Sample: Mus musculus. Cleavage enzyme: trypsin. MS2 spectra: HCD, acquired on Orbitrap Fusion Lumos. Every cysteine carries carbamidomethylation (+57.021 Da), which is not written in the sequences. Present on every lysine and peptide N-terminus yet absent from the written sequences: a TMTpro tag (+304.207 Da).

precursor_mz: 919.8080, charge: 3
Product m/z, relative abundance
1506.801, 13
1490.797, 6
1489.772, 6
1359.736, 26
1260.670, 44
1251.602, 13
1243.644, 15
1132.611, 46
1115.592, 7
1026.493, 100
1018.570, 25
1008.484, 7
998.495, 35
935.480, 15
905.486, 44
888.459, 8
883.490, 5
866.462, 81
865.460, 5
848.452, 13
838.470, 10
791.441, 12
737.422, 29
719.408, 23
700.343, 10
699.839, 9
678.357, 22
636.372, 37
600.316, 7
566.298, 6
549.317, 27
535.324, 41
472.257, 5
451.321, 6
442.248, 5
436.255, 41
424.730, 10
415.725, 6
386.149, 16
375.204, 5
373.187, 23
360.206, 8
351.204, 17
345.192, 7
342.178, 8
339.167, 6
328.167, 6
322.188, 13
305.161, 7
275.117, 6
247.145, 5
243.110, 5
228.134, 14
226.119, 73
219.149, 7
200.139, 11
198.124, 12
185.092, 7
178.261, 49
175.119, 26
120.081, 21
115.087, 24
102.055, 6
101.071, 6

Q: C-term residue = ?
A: R (arginine).

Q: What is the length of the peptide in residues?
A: 20 residues in total.

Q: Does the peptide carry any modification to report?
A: No, none to report.

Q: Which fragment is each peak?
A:
y1: 175.119
y2: 322.188
y4: 549.317
y5: 678.357
y6: 791.441
y7: 905.486
y8: 1018.570
y9: 1132.611
y10: 1260.670
y11: 1359.736
y12: 1506.801
b1: 436.255
b2: 535.324
b3: 636.372
b4: 737.422
b5: 866.462
b6: 1026.493
b8: 1251.602
y2-NH3: 305.161
y7-NH3: 888.459
y9-NH3: 1115.592
y10-NH3: 1243.644
y12-NH3: 1489.772
b4-H2O: 719.408
b5-H2O: 848.452
b6-H2O: 1008.484
a5: 838.470
a6: 998.495
int. PQ-CO: 198.124
int. VQ-CO: 200.139
int. FV-CO: 219.149
int. PQ: 226.119
int. VQ: 228.134
int. QN: 243.110
int. FV: 247.145
int. VQN: 342.178
int. PQF: 373.187
int. QFV: 375.204
int. CPQ: 386.149
int. PQFV: 472.257
int. PQFVQ: 600.316
imm(Q): 101.071
imm(E): 102.055
imm(F): 120.081

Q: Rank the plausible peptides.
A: MVTTECPQFVQNINIENLFR (prob. 99%)

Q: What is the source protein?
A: Protein S100-A8 (S100a8, P27005), residues 37 to 56.